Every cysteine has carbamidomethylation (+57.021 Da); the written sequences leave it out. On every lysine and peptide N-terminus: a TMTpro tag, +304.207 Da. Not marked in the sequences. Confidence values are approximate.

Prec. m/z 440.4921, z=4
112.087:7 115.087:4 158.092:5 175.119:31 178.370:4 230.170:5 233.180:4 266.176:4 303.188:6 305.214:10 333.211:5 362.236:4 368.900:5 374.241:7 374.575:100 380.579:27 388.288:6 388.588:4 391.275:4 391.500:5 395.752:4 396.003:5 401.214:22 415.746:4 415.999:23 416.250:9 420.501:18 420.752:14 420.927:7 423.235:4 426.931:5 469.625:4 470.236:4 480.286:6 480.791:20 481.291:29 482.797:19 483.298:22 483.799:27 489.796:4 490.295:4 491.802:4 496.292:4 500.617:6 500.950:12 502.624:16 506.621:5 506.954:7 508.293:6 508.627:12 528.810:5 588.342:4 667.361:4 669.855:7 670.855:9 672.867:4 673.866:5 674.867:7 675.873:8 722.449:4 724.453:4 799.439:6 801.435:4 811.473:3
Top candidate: GSRPGKS(ph)PER (prob. 0.99)
Mods: phosphorylation on S7 | Precursor error: -2.4 ppm | Species: Mus musculus | Observed mass: 1757.939 Da | Residues whose order the peaks leave open: S2-R3, P4-S7, P8-E9
Fragment ions:
* 175.119 = y1
* 401.214 = y3
* 362.236 = b1
* 303.188 = b3++
* 158.092 = y1-NH3
* 470.236 = y4-H3PO4
* 480.286 = y6-H3PO4++
* 528.810 = y7-H3PO4++
* 588.342 = b3-NH3
* 415.999 = prec-H3PO4++++
* 112.087 = imm. R-NH3
* 305.214 = intact tag
* 416.250 = prec-H3PO4++++ isotope

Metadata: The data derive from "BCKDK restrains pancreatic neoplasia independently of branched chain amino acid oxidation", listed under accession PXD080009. Material from Mus musculus was analysed. The sample: material: pancreas tissue; extract: phosphopeptide enrichment (Fe-NTA). Proteins were cut into peptides with trypsin. MS instrument: Orbitrap Fusion Lumos | fragmentation: HCD.